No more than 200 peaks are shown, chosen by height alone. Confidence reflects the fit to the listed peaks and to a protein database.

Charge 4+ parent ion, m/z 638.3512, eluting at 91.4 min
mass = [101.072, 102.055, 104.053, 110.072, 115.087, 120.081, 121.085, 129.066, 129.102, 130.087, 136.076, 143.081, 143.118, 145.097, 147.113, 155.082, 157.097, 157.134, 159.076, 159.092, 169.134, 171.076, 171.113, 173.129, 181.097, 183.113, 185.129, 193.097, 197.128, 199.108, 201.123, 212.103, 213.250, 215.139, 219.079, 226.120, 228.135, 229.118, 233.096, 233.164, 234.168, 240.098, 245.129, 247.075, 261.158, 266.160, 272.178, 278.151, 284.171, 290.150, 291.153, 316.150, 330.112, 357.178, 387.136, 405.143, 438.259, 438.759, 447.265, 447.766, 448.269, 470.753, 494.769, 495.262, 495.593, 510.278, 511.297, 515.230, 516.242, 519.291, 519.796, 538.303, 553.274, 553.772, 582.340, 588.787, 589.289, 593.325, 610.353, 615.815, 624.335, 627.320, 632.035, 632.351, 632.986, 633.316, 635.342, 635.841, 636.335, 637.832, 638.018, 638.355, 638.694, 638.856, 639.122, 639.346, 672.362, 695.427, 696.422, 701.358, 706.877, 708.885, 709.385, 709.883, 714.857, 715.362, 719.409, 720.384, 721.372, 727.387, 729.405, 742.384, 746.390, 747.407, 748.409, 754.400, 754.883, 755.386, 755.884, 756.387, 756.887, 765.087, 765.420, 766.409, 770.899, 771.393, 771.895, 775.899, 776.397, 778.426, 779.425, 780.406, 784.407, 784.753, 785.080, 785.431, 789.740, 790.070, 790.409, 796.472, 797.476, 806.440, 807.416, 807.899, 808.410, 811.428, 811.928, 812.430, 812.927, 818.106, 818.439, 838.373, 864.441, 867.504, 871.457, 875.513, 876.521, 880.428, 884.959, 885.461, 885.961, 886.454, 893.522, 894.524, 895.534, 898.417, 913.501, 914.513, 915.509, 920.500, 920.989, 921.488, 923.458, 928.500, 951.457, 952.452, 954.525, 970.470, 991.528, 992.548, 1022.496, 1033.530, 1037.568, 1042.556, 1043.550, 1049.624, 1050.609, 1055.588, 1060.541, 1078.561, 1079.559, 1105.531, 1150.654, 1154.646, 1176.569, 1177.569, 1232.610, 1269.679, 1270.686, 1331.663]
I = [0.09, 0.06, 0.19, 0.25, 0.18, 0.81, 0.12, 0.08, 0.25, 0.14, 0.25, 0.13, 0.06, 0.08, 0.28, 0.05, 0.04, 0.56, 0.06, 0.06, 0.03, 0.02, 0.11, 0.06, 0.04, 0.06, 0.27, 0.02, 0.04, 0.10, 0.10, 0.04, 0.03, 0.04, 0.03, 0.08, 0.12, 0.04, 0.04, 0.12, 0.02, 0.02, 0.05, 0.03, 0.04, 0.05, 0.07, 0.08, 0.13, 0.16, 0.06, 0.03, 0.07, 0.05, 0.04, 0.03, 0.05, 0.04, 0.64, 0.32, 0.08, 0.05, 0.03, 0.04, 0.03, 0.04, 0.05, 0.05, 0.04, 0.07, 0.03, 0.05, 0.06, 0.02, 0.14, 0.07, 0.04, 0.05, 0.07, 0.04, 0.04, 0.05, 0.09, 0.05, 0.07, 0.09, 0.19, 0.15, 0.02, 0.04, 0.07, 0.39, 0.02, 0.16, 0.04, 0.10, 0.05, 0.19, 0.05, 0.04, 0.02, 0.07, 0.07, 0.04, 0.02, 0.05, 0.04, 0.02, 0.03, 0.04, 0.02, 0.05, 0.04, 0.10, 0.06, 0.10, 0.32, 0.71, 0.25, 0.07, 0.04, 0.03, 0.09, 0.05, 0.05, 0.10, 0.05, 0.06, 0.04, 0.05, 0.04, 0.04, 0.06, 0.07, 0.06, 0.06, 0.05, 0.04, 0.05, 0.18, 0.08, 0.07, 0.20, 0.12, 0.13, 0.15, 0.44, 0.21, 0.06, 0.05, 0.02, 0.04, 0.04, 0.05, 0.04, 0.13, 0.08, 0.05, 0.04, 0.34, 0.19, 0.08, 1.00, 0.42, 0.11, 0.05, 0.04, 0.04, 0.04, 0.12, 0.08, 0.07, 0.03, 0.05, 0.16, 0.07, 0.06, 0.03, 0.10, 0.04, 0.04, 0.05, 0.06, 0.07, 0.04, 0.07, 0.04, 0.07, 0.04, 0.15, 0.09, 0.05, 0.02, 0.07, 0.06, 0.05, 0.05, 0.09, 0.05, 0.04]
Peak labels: 147.113 y1 | 284.171 y2 | 511.297 y4 | 582.340 y5 | 695.427 y6 | 796.472 y7 | 266.160 y7³⁺ | 893.522 y8 | 447.265 y8²⁺ | 1049.624 y10 | 1150.654 y11 | 129.066 b2 | 228.135 b3 | 357.178 b4 | 867.504 b8 | 954.525 b9 | 1055.588 b10 | 1154.646 b11 | 1269.679 b12 | 635.342 b12²⁺ | 928.500 b18²⁺ | 129.102 y1-H2O | 130.087 y1-NH3 | 875.513 y8-H2O | 438.259 y8-H2O²⁺ | 632.351 y12-H2O²⁺ | 1037.568 b10-H2O | 519.291 b10-H2O²⁺ | 742.384 b14-H2O²⁺ | 770.899 b15-H2O²⁺ | 771.393 b15-NH3²⁺ | 101.072 a2 | 316.150 int TVD | 405.143 int DMTG | 610.353 int PTLANL | 102.055 E immonium | 104.053 M immonium | 110.072 H immonium | 438.759 y8-H2O²⁺ M+1 | 447.766 y8²⁺ M+1 | 448.269 y8²⁺ M+2 | 519.796 b10-H2O²⁺ M+1 | 635.841 b12²⁺ M+1 | 771.895 b15-NH3²⁺ M+1 | 797.476 y7 M+1 | 876.521 y8-H2O M+1 | 894.524 y8 M+1 | 895.534 y8 M+2 | 1270.686 b12 M+1
Proposed peptide: AGVEQLRLSTVDMTGVPTLANLHK
Posterior probability: 0.99
Molecular formula: C110H188N32O35S; Intensity explained: 34%; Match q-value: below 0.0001; Source protein: Phosphatidylglycerophosphatase and protein-tyrosine phosphatase 1 (Ptpmt1, Q66GT5); Residues: 90-113; Order not shown by the fragments: A1-G2, Q5-L8, G15-V16, N21-L22

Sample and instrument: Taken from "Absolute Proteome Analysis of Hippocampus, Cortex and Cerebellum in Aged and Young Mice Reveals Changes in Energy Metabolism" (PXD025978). Sample source (organism): Mus musculus. Sample details: strain: C57BL/10J; extract: SDS lysate, MED FASP LysC and trypsin digest. Proteins were cut into peptides with trypsin. Spectra from Q Exactive HF, fragmentation method HCD.